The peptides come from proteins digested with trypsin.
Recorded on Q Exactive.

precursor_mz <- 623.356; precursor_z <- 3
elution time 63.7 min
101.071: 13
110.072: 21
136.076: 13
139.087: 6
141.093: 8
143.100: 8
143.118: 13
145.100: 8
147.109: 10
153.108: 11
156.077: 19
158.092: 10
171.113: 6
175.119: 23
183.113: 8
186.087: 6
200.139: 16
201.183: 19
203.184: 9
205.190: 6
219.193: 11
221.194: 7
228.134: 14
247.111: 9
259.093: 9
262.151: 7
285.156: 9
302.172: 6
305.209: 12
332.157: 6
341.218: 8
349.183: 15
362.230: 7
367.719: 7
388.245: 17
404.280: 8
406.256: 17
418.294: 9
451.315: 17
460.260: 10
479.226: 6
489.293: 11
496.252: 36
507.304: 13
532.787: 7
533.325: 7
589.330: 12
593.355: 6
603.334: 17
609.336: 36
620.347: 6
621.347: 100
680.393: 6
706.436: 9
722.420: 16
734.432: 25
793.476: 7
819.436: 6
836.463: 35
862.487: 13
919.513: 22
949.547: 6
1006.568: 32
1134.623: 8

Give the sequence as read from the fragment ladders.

For the precursor at m/z 623.356 in charge state 3+, the neutral mass is 1867.046 Da.

From a start of water plus a proton (19.018), the y ions read from the C-terminal end:
y1 175.119: +156.101 = R
y2 262.151: +87.032 = S
y3 349.183: +87.032 = S
y4 496.252: +147.069 = F
y5 609.336: +113.084 = L/I
y6 722.420: +113.084 = L/I
y7 836.463: +114.043 = N
y8 949.547: +113.084 = L/I
y9 1006.568: +57.021 = G
y10 1134.623: +128.055 = Q
Whole peptide (MH+) minus the last y ion: 733.43 = residues not identified by this step

b ladder as read from the N-terminus, with a proton (1.007) as the base:
b1 406.256: +405.249 = T with the terminal +304.21
b2 507.304: +101.048 = T
b3 621.347: +114.043 = N
b4 734.432: +113.085 = L/I
b5 862.487: +128.055 = Q
b6 919.513: +57.026 = G

It matches (itraq8)-TTNIQGINLLFSSR, which is 1867.047 Da by calculation. Caveat: nothing in these steps tells L from I.

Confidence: 0.99
Fragment annotation:
ion	m/z
imm. Q	101.071
internal GI-CO	143.118
y1-NH3+	158.092
internal GI	171.113
y1+	175.119
internal QG	186.087
internal NI-CO	200.139
internal NI	228.134
y2+	262.151
internal GIN	285.156
y3-NH3+	332.157
internal INL	341.218
y3+	349.183
b1+	406.256
y4-NH3+	479.226
b2-H2O+	489.293
y4+	496.252
b2+	507.304
a3+	593.355
b3-H2O+	603.334
y5+	609.336
b3+	621.347
a4+	706.436
y6+	722.420
b4+	734.432
y7-NH3+	819.436
y7+	836.463
b5+	862.487
b6+	919.513
y8+	949.547
y9+	1006.568
y10+	1134.623